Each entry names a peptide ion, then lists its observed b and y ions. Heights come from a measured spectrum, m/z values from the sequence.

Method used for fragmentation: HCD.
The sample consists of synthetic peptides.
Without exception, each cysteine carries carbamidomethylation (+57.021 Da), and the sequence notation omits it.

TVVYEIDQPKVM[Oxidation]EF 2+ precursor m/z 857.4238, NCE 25
166.086 5 y1
201.123 97 b2
295.129 8 y2
300.192 71 b3
442.164 15 y3
463.255 15 b4
541.233 5 y4
561.779 1 y9^2
592.298 30 b5
626.300 1 y10^2
636.845 1 b11^2
669.328 6 y5
705.382 13 b6
707.832 9 y11^2
710.363 3 b12^2
757.366 9 y12^2
766.380 100 y6
774.884 4 b13^2
820.409 9 b7
894.439 15 y7
948.467 10 b8
1009.466 53 y8
1045.520 1 b9
1122.550 37 y9
1173.615 1 b10
1251.593 28 y10
1272.683 10 b11
1414.656 31 y11
1419.719 9 b12
1513.724 13 y12
1548.761 1 b13

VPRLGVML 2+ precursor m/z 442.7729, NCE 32
132.102 49 y1
197.128 3 b2
262.171 3 b5^2
263.142 20 y2
353.230 5 b3
523.335 39 b5
622.404 100 b6
688.417 7 y6
753.444 35 b7
785.470 48 y7

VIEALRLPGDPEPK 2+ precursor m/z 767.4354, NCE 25
147.113 1 y1
213.160 2 b2
244.166 41 y2
342.202 1 b3
373.208 1 y3
413.239 1 b4
470.261 91 y4
596.838 3 y11^2
661.359 2 y12^2
682.425 2 b6
739.362 6 y7
795.509 4 b7
852.446 2 y8
1008.547 1 y9
1064.610 100 b10
1121.631 1 y10
1161.663 1 b11
1290.705 20 b12
1321.711 2 y12

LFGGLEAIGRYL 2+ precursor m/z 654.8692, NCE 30
132.102 2 y1
261.160 27 b2
295.165 5 y2
318.181 8 b3
375.203 16 b4
451.266 5 y3
467.771 1 y8^2
488.287 4 b5
496.282 1 y9^2
507.790 2 b10^2
508.288 47 y4
617.329 3 b6
621.372 32 y5
688.366 6 b7
692.409 49 y6
801.451 1 b8
821.452 54 y7
934.536 11 y8
991.557 15 y9
1014.573 3 b10
1048.579 100 y10
1177.636 1 b11
1195.647 12 y11

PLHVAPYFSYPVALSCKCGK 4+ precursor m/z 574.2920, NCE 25
147.113 3 y1
211.144 3 b2
224.139 3 b4^2
259.658 6 b5^2
308.184 13 b6^2
348.203 4 b3
364.165 2 y3
373.860 8 y10^3
389.716 8 b7^2
447.271 5 b4
462.225 6 y8^2
463.250 11 b8^2
506.248 6 y13^3
506.766 7 b9^2
511.760 3 y9^2
518.309 24 b5
560.286 100 y10^2
588.298 3 b10^2
592.953 31 y15^3
641.818 21 y11^2
685.334 44 y12^2
695.341 4 y18^3
758.868 29 y13^2
778.419 28 b14^2
778.425 28 b7
840.400 5 y14^2
888.926 6 y15^2
923.444 6 y8
924.445 4 y16^2
925.493 5 b8
1012.525 8 b9
1119.565 5 y10

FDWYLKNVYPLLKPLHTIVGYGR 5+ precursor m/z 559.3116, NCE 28
232.140 2 y2
263.103 41 b2
276.150 4 y5^2
383.216 3 y7^2
395.204 4 y3
449.182 12 b3
451.746 5 y8^2
452.225 48 y4
508.288 5 y9^2
521.984 30 y14^3
551.294 100 y5
556.814 34 y10^2
576.338 20 y15^3
612.245 6 b4
615.303 3 b9^2
620.862 17 y11^2
647.375 14 y17^3
664.378 18 y6
677.404 21 y12^2
690.074 9 y18^3
725.329 7 b5
727.768 8 y19^3
733.946 11 y13^2
765.425 10 y7
782.123 10 y20^3
782.472 92 y14^2
864.004 8 y15^2
1066.536 7 b8
1112.621 7 y10